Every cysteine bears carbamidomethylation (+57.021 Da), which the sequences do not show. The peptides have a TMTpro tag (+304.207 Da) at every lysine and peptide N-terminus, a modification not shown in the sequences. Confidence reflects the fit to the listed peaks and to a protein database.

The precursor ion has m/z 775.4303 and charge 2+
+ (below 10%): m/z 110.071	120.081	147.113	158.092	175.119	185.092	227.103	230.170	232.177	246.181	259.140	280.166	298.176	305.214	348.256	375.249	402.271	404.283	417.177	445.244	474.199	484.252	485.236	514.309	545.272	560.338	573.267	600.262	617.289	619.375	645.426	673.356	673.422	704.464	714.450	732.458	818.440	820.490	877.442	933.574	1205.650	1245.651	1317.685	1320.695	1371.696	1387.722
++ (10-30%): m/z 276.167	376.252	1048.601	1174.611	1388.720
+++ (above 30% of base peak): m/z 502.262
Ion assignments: 120.081 is immonium F; 158.092 is y1-NH3; 175.119 is y1; 185.092 is PS internal; 227.103 is PE internal; 259.140 is y2-NH3; 276.167 is y2; 280.166 is PSI-H2O internal; 298.176 is PSI internal; 305.214 is whole tag; 348.256 is a1; 376.252 is b1; 445.244 is PSIF internal; 484.252 is y4-H2O; 485.236 is y4-NH3; 502.262 is y4; 560.338 is b3; 600.262 is y5-NH3; 617.289 is y5; 645.426 is a4; 673.356 is PSIFLD internal; 673.422 is b4; 820.490 is b5; 877.442 is y7; 933.574 is b6; 1048.601 is b7; 1174.611 is y10
What it could be:
#1 APSIFLDPETR, 99%
Modifications: only the fixed ones | Monoisotopic mass: 1548.8472 Da | Cleavages seen: 8 of 10 | Protein match: Propionyl-CoA carboxylase alpha chain, mitochondrial (Pcca, Q91ZA3) | Protein's organism: Mus musculus | Precursor neutral mass: 1548.846 Da | Cleavage: one end was not made by the enzyme | Order taken from the database: P2-S3, P8-E9

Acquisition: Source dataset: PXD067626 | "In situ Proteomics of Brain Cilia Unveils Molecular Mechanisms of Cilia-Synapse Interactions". Sample from Mus musculus. Experimental condition: extract: streptavidin-enriched biotinylated proteins; fraction: fraction 5. The proteins underwent trypsin digestion. The data were collected using HCD fragmentation.